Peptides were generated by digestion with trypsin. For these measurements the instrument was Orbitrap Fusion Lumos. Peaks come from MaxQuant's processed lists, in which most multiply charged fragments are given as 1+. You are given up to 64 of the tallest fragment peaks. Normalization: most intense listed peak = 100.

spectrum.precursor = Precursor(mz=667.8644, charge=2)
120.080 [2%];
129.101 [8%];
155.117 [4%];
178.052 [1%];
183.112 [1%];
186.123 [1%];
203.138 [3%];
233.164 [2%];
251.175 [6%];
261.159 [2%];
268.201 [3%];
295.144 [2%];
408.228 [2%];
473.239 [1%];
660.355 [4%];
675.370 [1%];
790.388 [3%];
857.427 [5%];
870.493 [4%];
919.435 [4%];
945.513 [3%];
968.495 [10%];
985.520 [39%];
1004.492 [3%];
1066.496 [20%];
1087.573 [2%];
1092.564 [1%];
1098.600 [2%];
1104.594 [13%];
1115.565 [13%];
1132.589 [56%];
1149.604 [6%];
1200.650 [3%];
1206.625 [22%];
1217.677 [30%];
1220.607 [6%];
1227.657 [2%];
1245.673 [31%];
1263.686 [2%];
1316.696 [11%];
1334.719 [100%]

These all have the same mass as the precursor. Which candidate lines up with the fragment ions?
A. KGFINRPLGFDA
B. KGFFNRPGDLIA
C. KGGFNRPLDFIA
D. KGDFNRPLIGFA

Best fit: C
How many b and y ions does each candidate match? 4 for A, 6 for B, 11 for C and 5 for D.

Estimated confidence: 99%
Matched peaks:
F immonium: 120.080
b2: 186.123
y2: 203.138
int FI-CO: 233.164
int FI: 261.159
int PLDF: 473.239
b6: 660.355
y6: 675.370
b8: 870.493
y8: 945.513
b9-NH3: 968.495
b9: 985.520
a10: 1104.594
b10-NH3: 1115.565
b10: 1132.589
y10: 1149.604
y11: 1206.625
a11: 1217.677
b11-H2O: 1227.657
b11: 1245.673
precursor: 1334.719